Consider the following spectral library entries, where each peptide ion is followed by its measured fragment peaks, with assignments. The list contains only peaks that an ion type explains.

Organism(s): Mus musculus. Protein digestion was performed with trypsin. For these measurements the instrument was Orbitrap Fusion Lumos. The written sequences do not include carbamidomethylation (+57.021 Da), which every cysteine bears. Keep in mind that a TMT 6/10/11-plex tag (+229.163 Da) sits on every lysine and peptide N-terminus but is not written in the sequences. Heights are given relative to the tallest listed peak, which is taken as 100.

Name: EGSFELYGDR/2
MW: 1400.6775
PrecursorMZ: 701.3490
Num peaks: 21
120.08 4 immonium F
136.08 18 immonium Y
157.11 3 y1-H2O
158.09 17 y1-NH3
175.12 100 y1
230.17 79 whole tag
273.12 3 y2-NH3
330.14 4 y3-NH3
331.22 44 a1
359.21 8 b1
493.21 4 y4-NH3
503.27 7 b3
510.23 3 y4
622.34 4 a4
623.32 8 y5
650.34 10 b4
751.38 9 a5
779.38 28 b5
864.47 3 a6
892.46 9 b6
1043.48 7 y9
How sure: confident